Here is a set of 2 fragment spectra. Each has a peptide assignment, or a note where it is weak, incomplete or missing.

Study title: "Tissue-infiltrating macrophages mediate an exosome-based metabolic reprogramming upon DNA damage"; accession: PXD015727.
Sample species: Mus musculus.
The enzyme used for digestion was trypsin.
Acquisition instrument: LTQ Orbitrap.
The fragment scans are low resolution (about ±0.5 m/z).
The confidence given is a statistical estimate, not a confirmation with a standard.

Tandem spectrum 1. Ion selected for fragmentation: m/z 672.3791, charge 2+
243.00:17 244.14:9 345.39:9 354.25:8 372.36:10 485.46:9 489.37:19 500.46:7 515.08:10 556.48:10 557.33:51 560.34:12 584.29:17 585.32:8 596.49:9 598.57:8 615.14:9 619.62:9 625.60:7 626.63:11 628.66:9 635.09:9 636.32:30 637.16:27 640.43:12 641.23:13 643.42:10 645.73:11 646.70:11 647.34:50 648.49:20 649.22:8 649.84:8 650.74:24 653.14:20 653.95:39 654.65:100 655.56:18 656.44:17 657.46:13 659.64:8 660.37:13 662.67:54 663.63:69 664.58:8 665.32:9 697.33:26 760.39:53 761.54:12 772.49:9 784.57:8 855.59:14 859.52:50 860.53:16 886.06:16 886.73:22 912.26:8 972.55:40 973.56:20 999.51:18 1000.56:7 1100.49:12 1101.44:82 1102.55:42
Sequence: [Carbamidomethyl]-GKEIVLSAGSTPK
Confidence: more likely than not, 65%
Peaks accounted for:
* 244.14 = y2
* 489.37 = y5
* 560.34 = y6
* 647.34 = y7
* 760.39 = y8
* 859.52 = y9
* 972.55 = y10
* 1101.44 = y11
* 243.00 = b2
* 584.29 = b5
* 697.33 = b6
* 784.57 = b7
* 855.59 = b8
* 999.51 = b10
* 500.46 = b10(2+)
* 1100.49 = b11
* 354.25 = b3-18
* 663.63 = precursor-18(2+)
* 585.32 = b5 isotope
* 648.49 = y7 isotope
* 761.54 = y8 isotope
* 860.53 = y9 isotope
* 973.56 = y10 isotope
* 1000.56 = b10 isotope
* 1102.55 = y11 isotope

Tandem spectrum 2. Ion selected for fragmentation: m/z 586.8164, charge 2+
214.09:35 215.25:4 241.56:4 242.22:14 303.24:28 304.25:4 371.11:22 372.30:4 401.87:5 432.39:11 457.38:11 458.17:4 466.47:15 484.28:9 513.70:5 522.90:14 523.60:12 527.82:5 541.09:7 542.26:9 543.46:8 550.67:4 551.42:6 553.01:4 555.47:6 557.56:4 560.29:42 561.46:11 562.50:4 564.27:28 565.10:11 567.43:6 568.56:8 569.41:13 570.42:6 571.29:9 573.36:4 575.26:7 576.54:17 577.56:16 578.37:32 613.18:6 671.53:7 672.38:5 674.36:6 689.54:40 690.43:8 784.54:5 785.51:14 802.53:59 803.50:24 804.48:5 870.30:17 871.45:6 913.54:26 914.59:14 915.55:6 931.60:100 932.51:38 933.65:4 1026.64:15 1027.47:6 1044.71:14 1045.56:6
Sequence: [Carbamidomethyl]-ALELEQERK
Confidence: highly likely, 90%
Peaks accounted for:
* 303.24 = y2
* 432.39 = y3
* 560.29 = y4
* 689.54 = y5
* 802.53 = y6
* 401.87 = y6(2+)
* 931.60 = y7
* 1044.71 = y8
* 522.90 = y8(2+)
* 242.22 = b2
* 371.11 = b3
* 484.28 = b4
* 870.30 = b7
* 1026.64 = b8
* 671.53 = y5-18
* 784.54 = y6-18
* 785.51 = y6-17
* 913.54 = y7-18
* 214.09 = a2
* 466.47 = y7(2+) or b4-18
* 372.30 = b3 isotope
* 561.46 = y4 isotope
* 690.43 = y5 isotope
* 803.50 = y6 isotope
* 871.45 = b7 isotope
* 914.59 = y7-18 isotope
* 932.51 = y7 isotope
* 1027.47 = b8 isotope
* 1045.56 = y8 isotope